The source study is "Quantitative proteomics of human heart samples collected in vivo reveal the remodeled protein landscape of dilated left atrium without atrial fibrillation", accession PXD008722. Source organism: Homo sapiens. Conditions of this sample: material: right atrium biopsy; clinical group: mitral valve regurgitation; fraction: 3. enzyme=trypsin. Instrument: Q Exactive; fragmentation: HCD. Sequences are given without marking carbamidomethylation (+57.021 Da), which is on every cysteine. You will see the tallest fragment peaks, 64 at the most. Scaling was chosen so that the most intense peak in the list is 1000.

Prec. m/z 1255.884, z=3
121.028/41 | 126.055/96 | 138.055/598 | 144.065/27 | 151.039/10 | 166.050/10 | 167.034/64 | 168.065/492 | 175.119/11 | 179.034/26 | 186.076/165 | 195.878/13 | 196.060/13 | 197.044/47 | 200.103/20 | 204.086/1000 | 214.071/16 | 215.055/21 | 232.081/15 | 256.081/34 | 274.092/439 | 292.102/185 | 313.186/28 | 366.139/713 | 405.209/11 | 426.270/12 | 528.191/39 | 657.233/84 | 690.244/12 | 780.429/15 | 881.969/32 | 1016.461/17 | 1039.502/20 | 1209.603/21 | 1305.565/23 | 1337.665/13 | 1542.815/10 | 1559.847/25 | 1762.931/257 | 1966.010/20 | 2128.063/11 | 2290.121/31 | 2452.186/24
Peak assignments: y1 175.119, y3 405.209, b2 200.103, b3 313.186, b4 426.270, HexNAc fragment 138.055, HexNAc fragment 144.065, HexNAc-2H2O 168.065, HexNAc-H2O 186.076, HexNAc 204.086, NeuAc-H2O 274.092, NeuAc 292.102, HexHexNAc 366.139, Hex2HexNAc 528.191, HexHexNAcNeuAc 657.233, Y0++ 780.429, Y1++ 881.969, Y0 1559.847, Y1 1762.931, Y2 1966.010, Y3 2128.063, Y4 2290.121, Y5 2452.186
Candidates:
  AQLLQGLGFN[Glycan:HexNAc4Hex5NeuAc2]LTER at M+1 - 90%
Molecular formula: C153H250N26O82; Protein: Corticosteroid-binding globulin (SERPINA6, P08185); Organism: Homo sapiens; Order taken from the database: A1-Q2, Q5-L11, T12-E13